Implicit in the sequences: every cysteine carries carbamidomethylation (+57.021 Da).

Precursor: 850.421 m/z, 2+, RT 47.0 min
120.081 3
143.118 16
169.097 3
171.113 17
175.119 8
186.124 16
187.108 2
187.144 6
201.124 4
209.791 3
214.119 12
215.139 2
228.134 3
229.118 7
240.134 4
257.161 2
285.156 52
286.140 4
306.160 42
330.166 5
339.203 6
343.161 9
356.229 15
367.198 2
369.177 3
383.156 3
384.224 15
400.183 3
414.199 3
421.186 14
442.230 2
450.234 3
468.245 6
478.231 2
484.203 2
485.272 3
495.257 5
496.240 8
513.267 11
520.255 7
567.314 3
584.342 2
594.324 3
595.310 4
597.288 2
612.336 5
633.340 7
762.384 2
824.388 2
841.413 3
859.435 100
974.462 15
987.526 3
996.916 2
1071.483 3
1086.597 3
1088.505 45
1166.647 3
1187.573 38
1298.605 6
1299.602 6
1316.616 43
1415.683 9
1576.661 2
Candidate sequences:
1) GLNVEVNDPELVDMR - 99%
Modified residues: none
Formula: C71H118N20O26S
Monoisotopic mass: 1698.8247 Da
Explained intensity: 87%
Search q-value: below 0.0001
Protein match: NAD-reducing hydrogenase HoxS subunit gamma (hoxU, P22318)
Residues: 68-82
Species: Cupriavidus necator
Order not fixed by the main ion series: G1-L2
Peak identities:
mz,ion
143.118,a(2)+
171.113,b(2)+
175.119,y(1)+
186.124,NV-CO internal
201.124,VE-CO internal
214.119,NV internal
228.134,LN internal
229.118,VE internal
257.161,a(3)+
285.156,b(3)+
306.160,y(2)+
343.161,NVE internal
356.229,a(4)+
367.198,b(4)-NH3+
384.224,b(4)+
421.186,y(3)+
442.230,NVEV internal
485.272,a(5)+
495.257,b(5)-H2O+
496.240,b(5)-NH3+
513.267,b(5)+
520.255,y(4)+
584.342,a(6)+
594.324,b(6)-H2O+
595.310,b(6)-NH3+
612.336,b(6)+
633.340,y(5)+
762.384,y(6)+
841.413,b(8)+
859.435,y(7)+
974.462,y(8)+
1071.483,y(9)-NH3+
1088.505,y(9)+
1187.573,y(10)+
1298.605,y(11)-H2O+
1299.602,y(11)-H2O+ 13C
1316.616,y(11)+
1415.683,y(12)+

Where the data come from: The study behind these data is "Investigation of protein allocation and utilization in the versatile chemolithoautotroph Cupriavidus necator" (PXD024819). The specimen is from Cupriavidus necator H16. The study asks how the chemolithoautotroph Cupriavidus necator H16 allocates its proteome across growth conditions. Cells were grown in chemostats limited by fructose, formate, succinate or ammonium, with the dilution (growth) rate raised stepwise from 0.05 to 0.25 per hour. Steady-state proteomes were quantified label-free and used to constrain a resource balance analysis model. Sample conditions: strain: H16 (DSM 428); genome: GCA_000009285.2; material: whole cells; setting: chemostat steady state; medium: minimal medium, ammonium limitation (fructose carbon source); dilution rate: 0.25 per hour. Peptides were produced with trypsin as the protease. How were the spectra acquired? On Q Exactive HF, using HCD.